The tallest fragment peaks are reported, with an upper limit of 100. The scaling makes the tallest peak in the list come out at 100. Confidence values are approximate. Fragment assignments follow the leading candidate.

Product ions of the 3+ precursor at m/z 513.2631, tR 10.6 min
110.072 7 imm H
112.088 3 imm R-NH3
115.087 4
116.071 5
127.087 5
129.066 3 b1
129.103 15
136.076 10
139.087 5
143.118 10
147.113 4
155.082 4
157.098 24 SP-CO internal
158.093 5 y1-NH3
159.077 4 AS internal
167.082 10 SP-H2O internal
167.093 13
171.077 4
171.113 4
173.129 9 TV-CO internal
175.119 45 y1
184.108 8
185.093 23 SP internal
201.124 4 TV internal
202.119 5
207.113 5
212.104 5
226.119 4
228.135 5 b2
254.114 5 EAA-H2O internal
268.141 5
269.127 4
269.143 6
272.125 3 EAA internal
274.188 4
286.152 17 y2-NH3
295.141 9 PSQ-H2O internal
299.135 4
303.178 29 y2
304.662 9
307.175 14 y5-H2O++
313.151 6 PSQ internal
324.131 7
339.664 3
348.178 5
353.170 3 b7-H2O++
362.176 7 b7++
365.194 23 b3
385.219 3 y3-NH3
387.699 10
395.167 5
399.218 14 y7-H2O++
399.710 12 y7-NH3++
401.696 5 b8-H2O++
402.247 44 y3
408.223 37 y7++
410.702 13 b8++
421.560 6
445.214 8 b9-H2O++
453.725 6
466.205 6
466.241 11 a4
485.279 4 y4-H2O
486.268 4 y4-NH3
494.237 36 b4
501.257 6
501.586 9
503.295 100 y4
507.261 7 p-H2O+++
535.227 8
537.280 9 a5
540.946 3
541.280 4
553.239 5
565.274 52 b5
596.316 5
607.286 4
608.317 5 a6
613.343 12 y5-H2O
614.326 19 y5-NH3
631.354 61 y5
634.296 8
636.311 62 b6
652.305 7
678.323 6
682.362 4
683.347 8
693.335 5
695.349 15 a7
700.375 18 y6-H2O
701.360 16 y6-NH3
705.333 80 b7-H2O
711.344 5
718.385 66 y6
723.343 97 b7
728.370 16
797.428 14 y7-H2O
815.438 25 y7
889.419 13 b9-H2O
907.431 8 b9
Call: (cam)-AVHEAASPSQTVQR
Est. probability: 65%
Alternatives: AVH(cam)EAASPSQTVQR (25%)
The doubt is over which residue is modified.
Neutral mass: 1536.767 Da

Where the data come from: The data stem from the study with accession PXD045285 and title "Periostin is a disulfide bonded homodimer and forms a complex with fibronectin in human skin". The sample derives from Homo sapiens. The sample: material: skin; fraction: lower gel band. Protein cleavage by trypsin. For these measurements the instrument was Orbitrap Eclipse and fragmentation was done by HCD.